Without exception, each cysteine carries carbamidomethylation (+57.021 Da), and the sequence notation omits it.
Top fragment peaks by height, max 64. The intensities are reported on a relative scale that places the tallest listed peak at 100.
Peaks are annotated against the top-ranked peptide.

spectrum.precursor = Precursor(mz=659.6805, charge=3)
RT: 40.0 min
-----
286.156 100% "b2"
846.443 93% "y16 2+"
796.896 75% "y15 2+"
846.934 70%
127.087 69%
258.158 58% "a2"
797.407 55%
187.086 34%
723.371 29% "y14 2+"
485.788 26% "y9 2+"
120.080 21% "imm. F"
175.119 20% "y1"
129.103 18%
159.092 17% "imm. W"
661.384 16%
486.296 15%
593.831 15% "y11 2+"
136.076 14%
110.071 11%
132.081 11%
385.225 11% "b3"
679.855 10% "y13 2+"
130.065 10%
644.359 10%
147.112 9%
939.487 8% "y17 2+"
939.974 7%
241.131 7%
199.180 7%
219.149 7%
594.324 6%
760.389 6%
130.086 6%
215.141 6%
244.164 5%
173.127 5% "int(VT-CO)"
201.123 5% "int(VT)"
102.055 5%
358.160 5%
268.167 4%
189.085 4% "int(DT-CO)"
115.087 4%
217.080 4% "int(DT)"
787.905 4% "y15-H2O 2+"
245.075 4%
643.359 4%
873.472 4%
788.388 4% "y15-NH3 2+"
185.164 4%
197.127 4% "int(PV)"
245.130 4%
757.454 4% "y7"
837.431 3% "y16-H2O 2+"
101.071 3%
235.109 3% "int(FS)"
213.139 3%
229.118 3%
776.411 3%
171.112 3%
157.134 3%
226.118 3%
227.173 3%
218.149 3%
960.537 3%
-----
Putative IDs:
* VWVFSGDTDGRIPVTATR (very high)
Bond coverage: 9 of 17
Neutral mass: 1976.020 Da
Order not shown by the fragments: G6-D7, T8-D9, G10-R11, I12-T17

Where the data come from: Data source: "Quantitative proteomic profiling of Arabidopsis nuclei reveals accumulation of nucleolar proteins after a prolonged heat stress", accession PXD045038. The sample comes from Arabidopsis thaliana. Recorded for this sample: strain: Col-0; material: seedling nuclei; time: 15-day-old seedlings; medium: MS medium with 1% sucrose; extract: nuclear protein extract. Digest: trypsin. The peptides were measured on Q Exactive Plus.